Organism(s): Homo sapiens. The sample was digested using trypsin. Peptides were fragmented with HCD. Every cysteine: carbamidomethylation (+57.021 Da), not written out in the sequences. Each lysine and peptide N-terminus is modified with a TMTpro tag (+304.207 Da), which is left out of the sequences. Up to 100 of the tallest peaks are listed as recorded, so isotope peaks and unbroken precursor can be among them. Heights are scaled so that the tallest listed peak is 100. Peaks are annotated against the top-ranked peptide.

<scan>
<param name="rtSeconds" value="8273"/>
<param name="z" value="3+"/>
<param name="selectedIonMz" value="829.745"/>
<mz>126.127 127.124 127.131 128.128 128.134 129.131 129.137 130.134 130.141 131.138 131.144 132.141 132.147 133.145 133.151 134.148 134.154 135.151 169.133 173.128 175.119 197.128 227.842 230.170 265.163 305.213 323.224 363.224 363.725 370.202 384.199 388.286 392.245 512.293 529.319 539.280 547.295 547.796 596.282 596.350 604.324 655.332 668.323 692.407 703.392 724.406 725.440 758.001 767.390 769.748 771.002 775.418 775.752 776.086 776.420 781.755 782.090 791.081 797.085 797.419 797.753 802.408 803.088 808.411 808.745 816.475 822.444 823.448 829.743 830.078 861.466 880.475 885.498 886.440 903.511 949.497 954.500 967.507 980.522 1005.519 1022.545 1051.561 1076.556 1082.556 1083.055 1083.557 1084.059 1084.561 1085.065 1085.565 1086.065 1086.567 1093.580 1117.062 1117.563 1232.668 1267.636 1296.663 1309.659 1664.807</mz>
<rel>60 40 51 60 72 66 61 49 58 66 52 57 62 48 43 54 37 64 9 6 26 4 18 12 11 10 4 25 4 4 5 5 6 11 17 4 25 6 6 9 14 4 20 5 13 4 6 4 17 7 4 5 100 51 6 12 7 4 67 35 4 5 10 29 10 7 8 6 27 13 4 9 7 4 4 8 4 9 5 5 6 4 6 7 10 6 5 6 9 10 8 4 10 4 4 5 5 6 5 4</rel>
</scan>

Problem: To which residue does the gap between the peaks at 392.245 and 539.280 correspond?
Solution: It works out to 147.035, which fits methionine (M) with oxidation (residue mass 147.035).

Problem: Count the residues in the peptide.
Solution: Number of residues: 21.

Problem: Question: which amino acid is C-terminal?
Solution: That is arginine (R).

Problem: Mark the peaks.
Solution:
175.12,y1 +R
529.32,y4 +PTR
265.16,y4^2+
725.44,y6 +PV
363.22,y6^2+
596.28,y12^2+
392.25,b1 +S
539.28,b2 +M[Oxidation]
668.32,b3 +E
767.39,b4 +V
880.48,b5 +L
967.51,b6 +S
1296.66,b9 +ITD
512.29,y4-NH3
1022.55,y11-H3PO4
1093.58,y12-H3PO4
547.30,y12-H3PO4^2+
1309.66,y14-H3PO4
655.33,y14-H3PO4^2+
861.47,y18-H3PO4^2+
604.32,b3-CH4SO
703.39,b4-CH4SO
816.48,b5-CH4SO
903.51,b6-CH4SO
949.50,b6-H2O
1232.67,b9-CH4SO
1664.81,b15-H3PO4
797.09,prec-H3PO4^3+
808.41,prec-CH4SO^3+
829.74,prec^3+
305.21,intact tag
126.13,reporter
127.12,reporter
127.13,reporter
128.13,reporter
128.13,reporter
129.13,reporter
129.14,reporter
130.13,reporter
130.14,reporter
131.14,reporter
131.14,reporter
132.14,reporter
132.15,reporter
133.15,reporter
133.15,reporter
134.15,reporter
134.15,reporter
135.15,reporter
363.73,y6^2+ M+1
547.80,y12-H3PO4^2+ M+1
797.42,prec-H3PO4^3+ M+1
797.75,prec-H3PO4^3+ M+2
808.75,prec-CH4SO^3+ M+1
830.08,prec^3+ M+1

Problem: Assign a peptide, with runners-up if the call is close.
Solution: SM[Oxidation]EVLSITDAGGGGS[Phospho]PVPTRR - very high

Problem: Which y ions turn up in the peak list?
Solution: y1, y4, y6 and y12.

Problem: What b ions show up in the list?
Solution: b1, b2, b3, b4, b5, b6 and b9.